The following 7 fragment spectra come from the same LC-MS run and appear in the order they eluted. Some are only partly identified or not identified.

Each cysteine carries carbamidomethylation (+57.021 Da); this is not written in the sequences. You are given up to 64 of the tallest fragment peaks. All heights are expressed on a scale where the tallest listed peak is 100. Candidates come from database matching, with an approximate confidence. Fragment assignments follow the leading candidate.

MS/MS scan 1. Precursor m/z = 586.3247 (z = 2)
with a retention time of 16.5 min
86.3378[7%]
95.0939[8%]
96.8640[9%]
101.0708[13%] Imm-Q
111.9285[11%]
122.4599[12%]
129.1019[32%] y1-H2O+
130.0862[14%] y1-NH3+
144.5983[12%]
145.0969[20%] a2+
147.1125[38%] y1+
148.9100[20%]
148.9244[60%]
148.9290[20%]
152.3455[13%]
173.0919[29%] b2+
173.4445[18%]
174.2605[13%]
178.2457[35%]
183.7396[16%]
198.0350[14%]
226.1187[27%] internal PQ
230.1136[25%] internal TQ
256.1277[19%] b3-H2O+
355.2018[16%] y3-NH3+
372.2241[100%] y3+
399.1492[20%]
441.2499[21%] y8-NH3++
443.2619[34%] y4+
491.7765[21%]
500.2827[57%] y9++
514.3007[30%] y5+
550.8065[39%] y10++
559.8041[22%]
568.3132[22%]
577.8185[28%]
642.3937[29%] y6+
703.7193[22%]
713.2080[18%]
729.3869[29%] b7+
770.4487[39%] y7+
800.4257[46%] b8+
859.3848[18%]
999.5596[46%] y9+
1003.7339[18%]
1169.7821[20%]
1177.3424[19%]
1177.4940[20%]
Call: ATTQQKAAPQK, probability 99%
Bond coverage: 8 of 10

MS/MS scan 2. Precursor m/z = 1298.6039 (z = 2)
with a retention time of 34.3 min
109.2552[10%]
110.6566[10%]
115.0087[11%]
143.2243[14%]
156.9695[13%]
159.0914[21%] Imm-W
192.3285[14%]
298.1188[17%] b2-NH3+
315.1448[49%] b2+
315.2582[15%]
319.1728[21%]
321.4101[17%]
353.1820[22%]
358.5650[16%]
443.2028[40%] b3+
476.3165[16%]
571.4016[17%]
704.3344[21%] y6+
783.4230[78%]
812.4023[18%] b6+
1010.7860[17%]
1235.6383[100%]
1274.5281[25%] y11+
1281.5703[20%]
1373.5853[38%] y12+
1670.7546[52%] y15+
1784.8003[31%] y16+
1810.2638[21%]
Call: WQQIQQNPTVVCDTGHNEAGWK, probability 90%
Bond coverage: 7 of 21

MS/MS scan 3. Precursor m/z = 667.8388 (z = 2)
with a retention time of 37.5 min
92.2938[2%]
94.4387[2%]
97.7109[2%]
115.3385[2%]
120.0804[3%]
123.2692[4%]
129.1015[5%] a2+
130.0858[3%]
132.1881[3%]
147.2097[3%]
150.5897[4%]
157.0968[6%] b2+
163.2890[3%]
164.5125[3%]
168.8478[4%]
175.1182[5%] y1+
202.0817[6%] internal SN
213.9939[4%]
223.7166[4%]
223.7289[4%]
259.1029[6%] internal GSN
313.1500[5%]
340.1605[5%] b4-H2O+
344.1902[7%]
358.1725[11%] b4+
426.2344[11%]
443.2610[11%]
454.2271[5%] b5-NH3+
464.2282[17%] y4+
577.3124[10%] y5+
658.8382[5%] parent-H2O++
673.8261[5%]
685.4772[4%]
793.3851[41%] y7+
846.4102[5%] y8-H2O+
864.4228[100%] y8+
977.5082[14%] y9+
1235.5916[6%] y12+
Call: VGSNIASELGTMR, probability 99%
Bond coverage: 8 of 12

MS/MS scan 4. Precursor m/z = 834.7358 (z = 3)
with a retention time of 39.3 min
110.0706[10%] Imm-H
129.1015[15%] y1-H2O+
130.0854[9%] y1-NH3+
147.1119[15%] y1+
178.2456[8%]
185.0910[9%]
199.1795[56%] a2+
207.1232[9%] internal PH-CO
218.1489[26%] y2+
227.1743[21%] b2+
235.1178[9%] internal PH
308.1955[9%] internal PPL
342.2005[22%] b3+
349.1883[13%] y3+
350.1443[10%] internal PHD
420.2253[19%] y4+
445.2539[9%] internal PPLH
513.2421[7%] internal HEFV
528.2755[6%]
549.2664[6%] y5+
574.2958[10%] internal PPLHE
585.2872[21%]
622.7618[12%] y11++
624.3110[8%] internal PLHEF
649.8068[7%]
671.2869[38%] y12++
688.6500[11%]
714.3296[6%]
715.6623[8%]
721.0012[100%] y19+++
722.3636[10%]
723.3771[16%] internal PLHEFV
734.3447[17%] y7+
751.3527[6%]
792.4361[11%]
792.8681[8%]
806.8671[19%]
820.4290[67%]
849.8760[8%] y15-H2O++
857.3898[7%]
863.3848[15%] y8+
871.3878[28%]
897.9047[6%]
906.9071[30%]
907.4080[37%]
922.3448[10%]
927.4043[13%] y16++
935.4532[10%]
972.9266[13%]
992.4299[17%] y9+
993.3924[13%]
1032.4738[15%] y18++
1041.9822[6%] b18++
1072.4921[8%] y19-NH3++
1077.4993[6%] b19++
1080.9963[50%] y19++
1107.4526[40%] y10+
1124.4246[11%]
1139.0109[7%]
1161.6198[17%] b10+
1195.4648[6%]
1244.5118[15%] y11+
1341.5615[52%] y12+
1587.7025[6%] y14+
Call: LLDPPLHEFVPHDEEGQEAMAK, probability 99%
Bond coverage: 16 of 21

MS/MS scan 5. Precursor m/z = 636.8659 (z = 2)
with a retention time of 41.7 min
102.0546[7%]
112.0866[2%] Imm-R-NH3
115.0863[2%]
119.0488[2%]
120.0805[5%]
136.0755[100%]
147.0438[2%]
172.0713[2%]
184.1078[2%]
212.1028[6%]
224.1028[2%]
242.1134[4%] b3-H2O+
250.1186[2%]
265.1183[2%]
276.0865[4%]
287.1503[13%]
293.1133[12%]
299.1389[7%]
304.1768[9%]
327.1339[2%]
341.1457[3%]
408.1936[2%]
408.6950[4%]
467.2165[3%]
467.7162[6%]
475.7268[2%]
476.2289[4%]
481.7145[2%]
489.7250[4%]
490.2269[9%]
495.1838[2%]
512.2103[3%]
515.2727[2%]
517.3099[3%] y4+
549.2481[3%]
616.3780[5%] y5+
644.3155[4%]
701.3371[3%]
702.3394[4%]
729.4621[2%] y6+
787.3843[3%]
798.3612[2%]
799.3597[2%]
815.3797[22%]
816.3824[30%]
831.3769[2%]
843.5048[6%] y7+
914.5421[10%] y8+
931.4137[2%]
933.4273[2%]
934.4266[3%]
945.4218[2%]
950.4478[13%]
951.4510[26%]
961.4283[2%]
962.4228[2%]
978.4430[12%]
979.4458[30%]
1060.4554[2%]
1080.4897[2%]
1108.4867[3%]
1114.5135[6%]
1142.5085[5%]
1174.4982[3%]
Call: ASTVANLVQTLR, probability 90%
Bond coverage: 5 of 11

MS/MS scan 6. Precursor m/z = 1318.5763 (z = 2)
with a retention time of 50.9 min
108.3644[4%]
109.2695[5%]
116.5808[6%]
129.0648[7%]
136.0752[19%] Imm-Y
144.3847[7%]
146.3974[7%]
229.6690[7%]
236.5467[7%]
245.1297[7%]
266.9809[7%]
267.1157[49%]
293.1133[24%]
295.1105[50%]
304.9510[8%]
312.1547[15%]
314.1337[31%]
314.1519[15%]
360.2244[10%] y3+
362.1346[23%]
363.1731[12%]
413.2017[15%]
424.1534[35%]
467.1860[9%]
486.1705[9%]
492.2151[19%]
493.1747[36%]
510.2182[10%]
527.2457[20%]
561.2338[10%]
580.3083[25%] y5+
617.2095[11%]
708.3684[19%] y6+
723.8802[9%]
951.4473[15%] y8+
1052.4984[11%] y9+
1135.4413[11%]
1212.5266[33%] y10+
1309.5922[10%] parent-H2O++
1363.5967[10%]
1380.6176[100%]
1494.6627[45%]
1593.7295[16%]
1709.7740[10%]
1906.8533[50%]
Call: M(+15.99)YEFLPTDVNPTCTNEQGYNVK, probability 35% / MYEFLP(+15.99)TDVNPTCTNEQGYNVK, probability 25% / MYEFLPTDVNP(+15.99)TCTNEQGYNVK, probability 25%
The peaks do not settle the modification site.

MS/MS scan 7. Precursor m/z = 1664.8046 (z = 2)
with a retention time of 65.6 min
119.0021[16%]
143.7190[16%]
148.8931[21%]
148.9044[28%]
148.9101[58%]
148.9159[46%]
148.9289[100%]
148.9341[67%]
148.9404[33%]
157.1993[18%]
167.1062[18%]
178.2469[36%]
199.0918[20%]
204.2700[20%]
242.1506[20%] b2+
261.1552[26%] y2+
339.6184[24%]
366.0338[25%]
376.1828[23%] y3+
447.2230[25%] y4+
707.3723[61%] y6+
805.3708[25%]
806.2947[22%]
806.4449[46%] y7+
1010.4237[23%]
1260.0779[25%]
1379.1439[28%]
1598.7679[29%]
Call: LQQGDGGSLEMTSLDLSKASEFEVVFLADNK, probability 60%

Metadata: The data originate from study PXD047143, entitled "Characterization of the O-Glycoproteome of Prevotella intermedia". The biological source of the sample is Prevotella intermedia ATCC 25611 = DSM 20706. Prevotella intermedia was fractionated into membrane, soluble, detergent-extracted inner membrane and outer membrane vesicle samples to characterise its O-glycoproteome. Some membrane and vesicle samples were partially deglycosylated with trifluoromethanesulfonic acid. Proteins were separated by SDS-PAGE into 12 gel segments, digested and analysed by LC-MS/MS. Sample conditions: strain: ATCC 25611. Enzymatic digestion was performed using trypsin. The spectra were recorded on Orbitrap Fusion Lumos.